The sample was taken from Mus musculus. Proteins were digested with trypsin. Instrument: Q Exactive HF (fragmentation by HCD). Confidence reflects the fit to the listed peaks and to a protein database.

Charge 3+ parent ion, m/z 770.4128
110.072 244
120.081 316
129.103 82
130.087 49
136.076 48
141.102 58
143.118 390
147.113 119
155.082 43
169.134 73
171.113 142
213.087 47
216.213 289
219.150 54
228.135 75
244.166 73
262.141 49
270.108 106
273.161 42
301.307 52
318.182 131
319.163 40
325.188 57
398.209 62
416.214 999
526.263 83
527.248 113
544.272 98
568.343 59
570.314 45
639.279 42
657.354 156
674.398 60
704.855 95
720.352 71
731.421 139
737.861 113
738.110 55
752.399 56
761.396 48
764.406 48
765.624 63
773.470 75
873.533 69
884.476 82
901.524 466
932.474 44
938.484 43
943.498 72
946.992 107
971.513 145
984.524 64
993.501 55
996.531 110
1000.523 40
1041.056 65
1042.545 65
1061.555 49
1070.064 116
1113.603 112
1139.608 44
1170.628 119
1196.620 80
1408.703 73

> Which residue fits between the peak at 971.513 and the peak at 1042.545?
The separation is 71.032, consistent with alanine (A) at residue mass 71.037.

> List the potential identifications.
GIFVTRVQPDGPASNLLQPGDK [secure]

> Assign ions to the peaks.
y4 at 416.21; b8 at 901.52; a2 at 143.12; immonium F at 120.08; y6 at 657.35; y9 at 971.51; b2 at 171.11; b3 at 318.18; y1 at 147.11; b11 at 1170.63; y20++ at 1070.06; y5-NH3 at 527.25; b10 at 1113.60; y19++ at 996.53; y18++ at 946.99; int. PDG at 270.11; y5 at 544.27; y14++ at 704.86; y5-H2O at 526.26; y8 at 884.48; y1-H2O at 129.10; y12 at 1196.62; b7 at 773.47; int. VQ at 228.14; y14 at 1408.70; a8 at 873.53; y10 at 1042.55; y4-H2O at 398.21; b6 at 674.40; int. VQP at 325.19; y1-NH3 at 130.09; y2 at 262.14; y20-NH3++ at 1061.56; b15-H2O++ at 761.40; precursor-H2O+++ at 764.41; int. PD at 213.09; y11++ at 570.31; y11 at 1139.61; y18-NH3++ at 938.48; int. GP at 155.08; y3 at 319.16

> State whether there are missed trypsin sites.
1; cleavage was missed after R6.